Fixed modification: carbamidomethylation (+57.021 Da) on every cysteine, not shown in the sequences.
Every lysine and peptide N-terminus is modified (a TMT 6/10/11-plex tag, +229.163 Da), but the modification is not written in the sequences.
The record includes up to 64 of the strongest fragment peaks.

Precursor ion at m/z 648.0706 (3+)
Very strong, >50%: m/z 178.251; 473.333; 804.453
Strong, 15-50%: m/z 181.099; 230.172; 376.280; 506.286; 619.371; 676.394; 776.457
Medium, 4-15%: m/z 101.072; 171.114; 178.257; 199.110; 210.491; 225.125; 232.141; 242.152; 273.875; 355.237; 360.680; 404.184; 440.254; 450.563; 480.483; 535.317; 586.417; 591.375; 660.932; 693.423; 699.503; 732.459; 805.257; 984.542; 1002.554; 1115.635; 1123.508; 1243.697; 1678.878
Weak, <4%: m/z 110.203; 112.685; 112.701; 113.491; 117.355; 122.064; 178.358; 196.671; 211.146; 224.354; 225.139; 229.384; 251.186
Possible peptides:
- FELGQPTLQLLPK - very strong
Modifications: only the fixed ones
Matched intensity: 70%
Bonds covered: 10 of 12
Source protein: Glycine--tRNA ligase beta subunit (glyS, B8FUJ0)
Position in protein: 120-132
Precursor neutral mass: 1941.190 Da
Stretches of unproven order: F1-E2, P6-T7
Assigned peaks:
ion	m/z
y2	473.33
b5	804.45
b3	619.37
b4	676.39
y1	376.28
intact tag	230.17
b2	506.29
a5	776.46
int(PT-H2O)	181.10
int(LQ)	242.15
y3	586.42
b7-H2O	984.54
int(LG)	171.11
b7	1002.55
int(PT)	199.11
y4	699.50
immonium Q	101.07
b9	1243.70
b8	1115.64
int(LQL)	355.24
int(QPTL)	440.25
a3	591.38
int(LP)	211.15

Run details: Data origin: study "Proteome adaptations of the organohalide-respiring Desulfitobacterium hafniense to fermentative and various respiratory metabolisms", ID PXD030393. The sample is from Desulfitobacterium hafniense DCB-2. The sample: strain: DCB-2; material: cells; extract: OFF-Gel peptide fraction; fraction: 05. Proteins were cut into peptides with trypsin. Fragmentation by HCD; spectra measured on Orbitrap Fusion Lumos.